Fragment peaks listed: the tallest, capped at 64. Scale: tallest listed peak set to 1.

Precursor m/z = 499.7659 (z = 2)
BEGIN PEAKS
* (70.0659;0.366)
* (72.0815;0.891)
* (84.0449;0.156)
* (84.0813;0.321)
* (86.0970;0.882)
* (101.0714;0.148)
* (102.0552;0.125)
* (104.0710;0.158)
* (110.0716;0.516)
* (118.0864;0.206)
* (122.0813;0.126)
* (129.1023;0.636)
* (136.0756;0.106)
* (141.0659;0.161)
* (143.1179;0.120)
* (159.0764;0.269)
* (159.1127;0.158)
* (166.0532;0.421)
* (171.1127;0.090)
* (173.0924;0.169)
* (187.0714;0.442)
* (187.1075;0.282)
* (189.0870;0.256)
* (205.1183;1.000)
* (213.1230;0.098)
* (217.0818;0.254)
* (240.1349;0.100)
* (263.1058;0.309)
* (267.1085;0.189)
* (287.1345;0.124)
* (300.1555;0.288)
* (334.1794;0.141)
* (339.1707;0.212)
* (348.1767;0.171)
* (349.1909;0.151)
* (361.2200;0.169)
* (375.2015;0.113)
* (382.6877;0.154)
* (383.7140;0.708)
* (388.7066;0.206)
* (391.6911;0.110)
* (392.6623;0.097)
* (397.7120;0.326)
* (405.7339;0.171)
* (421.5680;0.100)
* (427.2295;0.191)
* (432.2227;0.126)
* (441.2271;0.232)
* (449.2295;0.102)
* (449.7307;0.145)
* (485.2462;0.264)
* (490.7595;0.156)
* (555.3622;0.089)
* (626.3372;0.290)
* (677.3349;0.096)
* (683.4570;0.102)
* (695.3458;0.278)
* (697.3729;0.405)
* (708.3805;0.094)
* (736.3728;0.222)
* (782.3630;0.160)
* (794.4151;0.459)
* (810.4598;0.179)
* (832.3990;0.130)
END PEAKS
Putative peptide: HEKQTAVSV
Assignment confidence: 99%
Could also be: -
Modifications: none
Molecular formula: C42H71N13O15
Precursor mass error: -2.0 ppm
Intensity explained: 38%
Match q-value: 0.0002
Protein match: Protein PRRC1 (PRRC1, Q96M27)
Location: 323-331
Precursor neutral mass: 997.517 Da
Residues the ladder does not order: H1-E2, K3-A6
Assigned peaks: {"imm. V": 72.08, "imm. E-18": 84.04, "imm. K-17": 84.08, "imm. Q": 101.07, "imm. E": 102.06, "imm. H": 110.07, "y1": 118.09, "y2-18": 187.11, "y2": 205.12, "b2": 267.11, "b6-18^2+": 339.17, "b6^2+": 348.18, "b7-18^2+": 388.71, "b7^2+": 397.71, "b8-18^2+": 432.22, "b8^2+": 441.23, "parent-18^2+": 490.76, "b6-18": 677.33, "b6": 695.35, "b7": 794.42}

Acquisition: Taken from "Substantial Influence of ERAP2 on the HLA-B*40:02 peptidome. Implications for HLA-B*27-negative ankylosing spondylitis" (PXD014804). Species sampled: Homo sapiens. Experimental condition: strain: HMy2.C1R transfected with HLA-B*40:02; material: B lymphoblastoid cells; extract: HLA class I-bound peptides (W6/32 immunoaffinity, acid elution). Prep note: protease digestion skipped. Note that the data were acquired on Q Exactive with HCD fragmentation.